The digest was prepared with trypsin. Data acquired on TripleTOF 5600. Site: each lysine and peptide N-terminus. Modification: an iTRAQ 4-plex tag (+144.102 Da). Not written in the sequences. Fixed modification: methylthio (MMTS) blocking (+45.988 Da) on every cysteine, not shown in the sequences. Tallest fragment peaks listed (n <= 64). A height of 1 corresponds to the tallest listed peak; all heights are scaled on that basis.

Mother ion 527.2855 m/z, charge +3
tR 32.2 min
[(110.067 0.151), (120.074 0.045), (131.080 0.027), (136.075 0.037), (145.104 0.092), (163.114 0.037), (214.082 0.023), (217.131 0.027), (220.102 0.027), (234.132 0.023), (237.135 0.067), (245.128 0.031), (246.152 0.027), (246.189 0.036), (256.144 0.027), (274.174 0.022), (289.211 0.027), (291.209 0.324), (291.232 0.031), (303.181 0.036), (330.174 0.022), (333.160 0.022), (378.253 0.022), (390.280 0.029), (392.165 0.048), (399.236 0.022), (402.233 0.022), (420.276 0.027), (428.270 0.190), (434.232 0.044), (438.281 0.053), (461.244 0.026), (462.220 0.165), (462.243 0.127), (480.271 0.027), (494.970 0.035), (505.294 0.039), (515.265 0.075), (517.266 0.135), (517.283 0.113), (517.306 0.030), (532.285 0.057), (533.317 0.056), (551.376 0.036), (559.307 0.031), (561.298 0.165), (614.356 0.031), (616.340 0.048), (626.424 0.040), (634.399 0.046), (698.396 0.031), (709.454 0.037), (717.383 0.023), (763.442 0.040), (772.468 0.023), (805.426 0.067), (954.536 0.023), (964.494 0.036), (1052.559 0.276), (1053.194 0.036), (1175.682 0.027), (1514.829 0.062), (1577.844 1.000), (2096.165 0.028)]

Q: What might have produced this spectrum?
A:
1) GTVDVHEM[Oxidation]LFK (confident)

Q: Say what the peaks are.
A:
y_1	291.209
b_2	303.181
y_2	438.281
b_4	517.266
y_7++	532.285
y_3	551.376
b_5	616.340
y_4-CH4SO	634.399
y_4	698.396
y_5-CH4SO	763.442
y_6	964.494

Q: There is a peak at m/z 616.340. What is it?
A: The m/z 616.340 peak is b_5, meaning the first 5 residues (GTVDV), charge 1+.

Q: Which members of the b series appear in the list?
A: b2, b4 and b5.

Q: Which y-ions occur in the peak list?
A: y1, y2, y3, y4, y6 and y7.

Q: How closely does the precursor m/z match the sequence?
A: Since the calculated m/z is 527.2846, the error works out to +1.7 ppm.